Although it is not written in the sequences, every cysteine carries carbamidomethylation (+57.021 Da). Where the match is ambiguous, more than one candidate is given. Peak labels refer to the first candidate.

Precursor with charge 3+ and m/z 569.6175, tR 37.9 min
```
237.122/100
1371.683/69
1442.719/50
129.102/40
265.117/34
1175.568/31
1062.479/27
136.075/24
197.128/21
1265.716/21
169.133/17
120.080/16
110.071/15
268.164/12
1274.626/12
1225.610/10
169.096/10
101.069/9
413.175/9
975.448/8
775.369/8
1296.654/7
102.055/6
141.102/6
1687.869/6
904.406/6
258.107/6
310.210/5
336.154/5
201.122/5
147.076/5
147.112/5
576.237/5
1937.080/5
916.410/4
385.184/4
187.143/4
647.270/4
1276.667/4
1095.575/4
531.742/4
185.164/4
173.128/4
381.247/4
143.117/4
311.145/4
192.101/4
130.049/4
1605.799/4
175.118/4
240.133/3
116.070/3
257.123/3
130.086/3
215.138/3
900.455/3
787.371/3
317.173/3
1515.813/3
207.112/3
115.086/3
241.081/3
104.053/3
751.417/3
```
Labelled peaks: 147.076 is y1 | 413.175 is y3 | 576.237 is y4 | 647.270 is y5 | 775.369 is y6 | 904.406 is y7 | 975.448 is y8 | 1062.479 is y9 | 531.742 is y9²⁺ | 1175.568 is y10 | 1274.626 is y11 | 1371.683 is y12 | 1442.719 is y13 | 265.117 is b2 | 336.154 is b3 | 130.049 is y1-NH3 | 258.107 is y2-H2O | 237.122 is a2 | 141.102 is AP-CO internal | 169.096 is AP internal | 169.133 is PV-CO internal | 173.128 is IS-CO internal | 197.128 is PV internal | 201.122 is IS internal | 268.164 is APV internal | 310.210 is PVI internal | 381.247 is APVI internal | 101.069 is Imm-Q | 102.055 is Imm-E | 110.071 is Imm-H | 136.075 is Imm-Y
ID: TYAPVISAEKAYHEQ, 99%
PTMs: none
Chemical formula: C77H115N19O25
Calculated mass: 1705.8312 Da
Mass error: -0.3 ppm
Intensity explained: 73%
Bond coverage: 12 of 14

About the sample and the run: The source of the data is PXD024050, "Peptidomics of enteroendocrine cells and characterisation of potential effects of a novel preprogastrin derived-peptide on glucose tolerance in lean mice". Species of origin: Mus musculus. There was no protease digestion in this experiment. Spectra were acquired on Q Exactive.